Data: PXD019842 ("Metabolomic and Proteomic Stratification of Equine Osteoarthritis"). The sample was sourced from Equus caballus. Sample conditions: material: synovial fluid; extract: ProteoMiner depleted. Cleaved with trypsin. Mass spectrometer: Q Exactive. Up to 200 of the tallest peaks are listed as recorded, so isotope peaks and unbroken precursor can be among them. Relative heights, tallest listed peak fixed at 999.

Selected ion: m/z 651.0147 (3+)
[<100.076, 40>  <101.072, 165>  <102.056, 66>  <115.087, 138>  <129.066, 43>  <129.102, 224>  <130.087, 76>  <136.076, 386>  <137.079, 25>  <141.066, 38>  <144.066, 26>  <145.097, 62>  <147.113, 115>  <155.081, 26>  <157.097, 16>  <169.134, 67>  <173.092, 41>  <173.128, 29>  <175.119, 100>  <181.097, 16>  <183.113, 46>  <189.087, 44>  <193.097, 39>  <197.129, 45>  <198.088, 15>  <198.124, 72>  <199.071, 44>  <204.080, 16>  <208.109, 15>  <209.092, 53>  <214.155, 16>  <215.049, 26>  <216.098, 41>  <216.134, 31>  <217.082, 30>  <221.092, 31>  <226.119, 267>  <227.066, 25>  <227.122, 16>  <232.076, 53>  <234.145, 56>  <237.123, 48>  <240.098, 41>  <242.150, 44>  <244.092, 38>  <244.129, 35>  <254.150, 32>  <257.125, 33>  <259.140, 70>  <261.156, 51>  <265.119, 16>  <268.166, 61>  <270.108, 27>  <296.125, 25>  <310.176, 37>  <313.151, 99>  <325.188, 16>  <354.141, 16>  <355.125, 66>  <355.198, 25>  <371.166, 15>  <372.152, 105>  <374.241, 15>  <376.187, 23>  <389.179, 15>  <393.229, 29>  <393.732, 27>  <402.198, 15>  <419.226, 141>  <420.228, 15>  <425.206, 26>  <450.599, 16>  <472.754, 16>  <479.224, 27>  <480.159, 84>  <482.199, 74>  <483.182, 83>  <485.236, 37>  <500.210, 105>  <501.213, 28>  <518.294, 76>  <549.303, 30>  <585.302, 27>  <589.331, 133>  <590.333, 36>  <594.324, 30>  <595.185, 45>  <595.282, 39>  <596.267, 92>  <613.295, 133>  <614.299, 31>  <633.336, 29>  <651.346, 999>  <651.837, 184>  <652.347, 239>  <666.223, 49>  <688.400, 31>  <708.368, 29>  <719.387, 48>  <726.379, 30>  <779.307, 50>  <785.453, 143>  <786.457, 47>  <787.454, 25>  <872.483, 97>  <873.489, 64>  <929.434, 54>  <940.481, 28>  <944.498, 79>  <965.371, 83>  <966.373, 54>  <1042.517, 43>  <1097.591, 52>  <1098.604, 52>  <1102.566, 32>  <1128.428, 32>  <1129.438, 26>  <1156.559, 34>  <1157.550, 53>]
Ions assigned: 101.07 is a1 | 129.10 is y1-H2O | 130.09 is y1-NH3 | 147.11 is y1 | 173.09 is y3-NH3(2+) | 216.10 is a2 | 216.13 is y2-H2O | 227.07 is b2-NH3 | 234.15 is y2 | 244.09 is b2 | 268.17 is int(PVA) | 313.15 is int(PQS) | 354.14 is b3-H2O | 355.13 is b3-NH3 | 355.20 is int(SPVA) | 372.15 is b3 | 393.23 is y8(2+) | 393.73 is y8(2+) iso1 | 402.20 is y4-NH3 | 419.23 is y4 | 420.23 is y4 iso1 | 482.20 is b4-H2O | 483.18 is b4-NH3 | 485.24 is int(DQQI) | 500.21 is b4 | 501.21 is b4 iso1 | 518.29 is y5 | 549.30 is y11(2+) | 585.30 is a5 | 589.33 is y6 | 590.33 is y6 iso1 | 595.28 is b5-H2O | 596.27 is b5-NH3 | 613.30 is b5 | 614.30 is b5 iso1 | 688.40 is y7 | 708.37 is b6-H2O | 726.38 is b6 | 785.45 is y8 | 786.46 is y8 iso1 | 787.45 is y8 iso2 | 872.48 is y9 | 873.49 is y9 iso1 | 1097.59 is y11
Matches: {"QDQQIIQPQSPVAVGQSK": "99%"}
Modifications: none; Elemental formula: C83H139N25O29; Mass error: +2.7 ppm; Intensity explained: 37%; Bonds covered: 14 of 17; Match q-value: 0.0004; Organism: Equus caballus; Order taken from the database: Q1-D2, P8-Q9, G15-Q16